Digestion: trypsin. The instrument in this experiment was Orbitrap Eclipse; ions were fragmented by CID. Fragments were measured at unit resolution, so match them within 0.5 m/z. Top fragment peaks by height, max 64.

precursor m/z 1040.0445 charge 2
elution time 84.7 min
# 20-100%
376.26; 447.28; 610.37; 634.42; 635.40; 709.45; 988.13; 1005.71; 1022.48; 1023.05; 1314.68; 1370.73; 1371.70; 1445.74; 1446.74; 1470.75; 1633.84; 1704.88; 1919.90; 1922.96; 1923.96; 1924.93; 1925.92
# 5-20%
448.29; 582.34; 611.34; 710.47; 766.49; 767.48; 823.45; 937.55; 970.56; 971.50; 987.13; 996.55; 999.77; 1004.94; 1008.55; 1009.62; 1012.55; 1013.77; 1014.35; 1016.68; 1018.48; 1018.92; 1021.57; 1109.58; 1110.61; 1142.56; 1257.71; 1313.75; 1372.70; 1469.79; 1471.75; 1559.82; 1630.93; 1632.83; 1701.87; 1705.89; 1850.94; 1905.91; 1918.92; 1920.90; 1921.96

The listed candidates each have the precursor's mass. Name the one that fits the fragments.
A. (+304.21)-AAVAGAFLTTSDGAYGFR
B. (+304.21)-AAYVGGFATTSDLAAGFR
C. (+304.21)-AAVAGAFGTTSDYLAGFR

Answer B: (+304.21)-AAYVGGFATTSDLAAGFR. b and y ions that find a matching peak: 5 for A, 16 for B and 4 for C.

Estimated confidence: 0.99
Fragment ions:
m/z 376.26: b1
m/z 447.28: b2
m/z 448.29: b2+i
m/z 582.34: a3
m/z 610.37: b3
m/z 611.34: b3+i
m/z 634.42: y6
m/z 709.45: b4
m/z 710.47: b4+i
m/z 766.49: b5
m/z 823.45: b6
m/z 937.55: y9
m/z 970.56: b7
m/z 1021.57: y10-17
m/z 1109.58: y11
m/z 1142.56: b9
m/z 1313.75: y13
m/z 1370.73: y14
m/z 1445.74: b12
m/z 1469.79: y15
m/z 1632.83: y16